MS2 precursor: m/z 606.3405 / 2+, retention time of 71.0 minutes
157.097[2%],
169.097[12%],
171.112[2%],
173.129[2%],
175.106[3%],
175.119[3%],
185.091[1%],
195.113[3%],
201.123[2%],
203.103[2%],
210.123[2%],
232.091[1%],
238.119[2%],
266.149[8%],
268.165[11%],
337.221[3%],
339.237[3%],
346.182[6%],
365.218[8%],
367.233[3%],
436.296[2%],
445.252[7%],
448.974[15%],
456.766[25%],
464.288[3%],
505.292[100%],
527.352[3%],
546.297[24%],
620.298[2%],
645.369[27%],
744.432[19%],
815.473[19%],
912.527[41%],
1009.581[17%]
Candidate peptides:
- TTPPAVVTVGGGR (prob. 99%)
PTMs: none; Mass error: -0.4 ppm; Matched intensity: 91%; Neutral mass: 1210.666 Da
Annotated peaks: VG internal 157.097, PA internal 169.097, AV internal 171.112, VT-CO internal 173.129, a2 175.106, y1 175.119, b2-H2O 185.091, PP internal 195.113, VT internal 201.123, b2 203.103, PPA internal 266.149, PAV internal 268.165, y4 346.182, PPAV internal 365.218, PAVV internal 367.233, y5 445.252, y10++ 456.766, PPAVV internal 464.288, y11++ 505.292, y6 546.297, y7 645.369, y8 744.432, y9 815.473, y10 912.527, y11 1009.581

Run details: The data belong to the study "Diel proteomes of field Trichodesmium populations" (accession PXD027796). Conditions of this sample: organism: Trichodesmium; material: colonies of mixed morphology; setting: open ocean surface, subtropical Atlantic; extract: SDS protein extract, tryptic digest. Cleaved with trypsin. Instrument used: Q Exactive HF.